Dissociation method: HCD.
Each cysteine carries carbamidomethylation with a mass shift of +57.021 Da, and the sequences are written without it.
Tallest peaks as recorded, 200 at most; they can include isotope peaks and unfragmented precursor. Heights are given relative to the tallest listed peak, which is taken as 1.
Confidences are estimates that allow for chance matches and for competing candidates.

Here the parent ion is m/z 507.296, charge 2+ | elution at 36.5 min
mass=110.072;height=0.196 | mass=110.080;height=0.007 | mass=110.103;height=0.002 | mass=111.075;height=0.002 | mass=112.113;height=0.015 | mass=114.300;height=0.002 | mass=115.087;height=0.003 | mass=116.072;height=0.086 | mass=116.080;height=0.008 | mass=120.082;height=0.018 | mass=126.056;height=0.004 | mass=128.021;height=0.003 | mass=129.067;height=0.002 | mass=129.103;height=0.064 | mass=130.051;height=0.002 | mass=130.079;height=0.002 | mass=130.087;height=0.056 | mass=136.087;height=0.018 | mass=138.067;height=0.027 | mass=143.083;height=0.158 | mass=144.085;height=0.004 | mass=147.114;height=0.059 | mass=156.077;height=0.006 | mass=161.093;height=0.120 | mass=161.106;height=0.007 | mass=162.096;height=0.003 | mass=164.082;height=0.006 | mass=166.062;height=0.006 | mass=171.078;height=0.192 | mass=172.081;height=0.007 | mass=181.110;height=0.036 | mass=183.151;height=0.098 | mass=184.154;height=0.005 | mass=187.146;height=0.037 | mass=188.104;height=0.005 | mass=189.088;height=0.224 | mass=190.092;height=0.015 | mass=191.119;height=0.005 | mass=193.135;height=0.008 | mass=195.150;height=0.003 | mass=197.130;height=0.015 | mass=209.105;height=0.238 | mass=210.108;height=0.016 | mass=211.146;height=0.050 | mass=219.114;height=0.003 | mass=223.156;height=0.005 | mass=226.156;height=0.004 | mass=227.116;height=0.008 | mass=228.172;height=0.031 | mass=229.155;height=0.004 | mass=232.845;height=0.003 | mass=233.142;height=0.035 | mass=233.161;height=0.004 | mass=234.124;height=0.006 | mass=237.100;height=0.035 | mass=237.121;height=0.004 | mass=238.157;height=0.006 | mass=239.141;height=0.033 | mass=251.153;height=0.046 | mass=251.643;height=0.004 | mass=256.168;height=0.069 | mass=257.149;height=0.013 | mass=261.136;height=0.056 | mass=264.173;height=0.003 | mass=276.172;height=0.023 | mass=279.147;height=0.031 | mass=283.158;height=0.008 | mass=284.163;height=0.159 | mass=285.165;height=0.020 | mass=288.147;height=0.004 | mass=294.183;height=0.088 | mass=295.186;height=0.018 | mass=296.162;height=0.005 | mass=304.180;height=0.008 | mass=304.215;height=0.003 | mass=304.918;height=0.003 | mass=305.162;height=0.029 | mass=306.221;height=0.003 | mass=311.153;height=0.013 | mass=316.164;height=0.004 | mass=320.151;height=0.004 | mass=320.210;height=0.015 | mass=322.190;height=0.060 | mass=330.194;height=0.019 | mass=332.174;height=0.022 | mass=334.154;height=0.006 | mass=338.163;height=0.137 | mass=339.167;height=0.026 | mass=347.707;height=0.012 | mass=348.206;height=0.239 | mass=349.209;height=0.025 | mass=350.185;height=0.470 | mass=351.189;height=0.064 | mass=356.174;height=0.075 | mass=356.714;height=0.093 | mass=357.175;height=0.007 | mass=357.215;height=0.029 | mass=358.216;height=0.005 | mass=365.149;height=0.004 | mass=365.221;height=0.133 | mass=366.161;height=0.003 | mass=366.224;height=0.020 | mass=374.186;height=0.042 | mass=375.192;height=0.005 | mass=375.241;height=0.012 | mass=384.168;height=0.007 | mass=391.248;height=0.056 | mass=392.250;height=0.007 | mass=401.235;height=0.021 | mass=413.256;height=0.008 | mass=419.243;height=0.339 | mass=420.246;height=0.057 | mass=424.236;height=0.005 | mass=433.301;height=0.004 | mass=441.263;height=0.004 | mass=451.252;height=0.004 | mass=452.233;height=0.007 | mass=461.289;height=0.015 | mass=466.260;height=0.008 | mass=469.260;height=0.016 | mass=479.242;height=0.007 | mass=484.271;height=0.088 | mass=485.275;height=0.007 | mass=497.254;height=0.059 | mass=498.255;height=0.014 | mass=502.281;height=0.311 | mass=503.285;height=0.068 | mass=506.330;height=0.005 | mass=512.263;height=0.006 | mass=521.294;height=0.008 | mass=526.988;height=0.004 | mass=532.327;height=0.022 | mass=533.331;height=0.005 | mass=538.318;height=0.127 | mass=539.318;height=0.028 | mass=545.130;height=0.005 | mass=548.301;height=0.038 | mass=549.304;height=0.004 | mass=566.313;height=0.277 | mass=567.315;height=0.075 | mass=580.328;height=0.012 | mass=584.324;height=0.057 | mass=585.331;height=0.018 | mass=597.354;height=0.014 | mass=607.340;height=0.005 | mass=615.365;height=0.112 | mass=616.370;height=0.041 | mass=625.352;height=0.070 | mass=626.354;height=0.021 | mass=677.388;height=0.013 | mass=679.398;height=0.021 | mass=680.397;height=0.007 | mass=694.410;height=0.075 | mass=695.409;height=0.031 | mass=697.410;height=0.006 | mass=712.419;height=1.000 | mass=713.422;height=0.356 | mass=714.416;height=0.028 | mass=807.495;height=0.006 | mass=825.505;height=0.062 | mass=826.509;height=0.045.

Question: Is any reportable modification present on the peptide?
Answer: No, nothing to report.

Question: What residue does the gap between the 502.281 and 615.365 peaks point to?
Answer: A gap of 113.084 fits leucine or isoleucine (L/I), residue mass 113.084.

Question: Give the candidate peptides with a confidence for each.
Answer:
  STIPLHAFK (prob. 0.99)

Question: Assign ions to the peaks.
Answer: 110.072 Imm-H | 111.075 Imm-H isotope | 120.082 Imm-F | 129.103 y1-H2O | 130.087 y1-NH3 | 147.114 y1 | 161.093 a2 | 162.096 a2 isotope | 171.078 b2-H2O | 172.081 b2-H2O isotope | 181.110 int(HA-CO) | 183.151 int(IP-CO) | 184.154 int(IP-CO) isotope | 189.088 b2 | 190.092 b2 isotope | 191.119 int(AF-CO) | 209.105 int(HA) | 210.108 int(HA) isotope | 211.146 int(IP) | 219.114 int(AF) | 223.156 int(LH-CO) | 251.153 int(LH) | 251.643 y4^2 | 276.172 y2-H2O | 284.163 b3-H2O | 285.165 b3-H2O isotope | 294.183 y2 | 295.186 y2 isotope | 322.190 int(LHA) | 348.206 int(PLH) | 349.209 int(PLH) isotope | 356.174 int(HAF) | 356.714 y6^2 | 357.175 int(HAF) isotope | 357.215 y6^2 isotope | 365.221 y3 | 366.224 y3 isotope | 413.256 y7^2 | 419.243 int(PLHA) | 420.246 int(PLHA) isotope | 461.289 int(IPLH) | 469.260 int(LHAF) | 484.271 y4-H2O | 485.275 y4-H2O isotope | 502.281 y4 | 503.285 y4 isotope | 566.313 int(PLHAF) | 567.315 int(PLHAF) isotope | 615.365 y5 | 616.370 y5 isotope | 712.419 y6 | 713.422 y6 isotope | 825.505 y7 | 826.509 y7 isotope

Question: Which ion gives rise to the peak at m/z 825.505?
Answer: The identity of the m/z 825.505 peak is y7: the last 7 residues (IPLHAFK), charge 1+.

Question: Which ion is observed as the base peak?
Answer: You are looking at y6 at m/z 712.419, which corresponds to the last 6 residues (PLHAFK), charge 1+.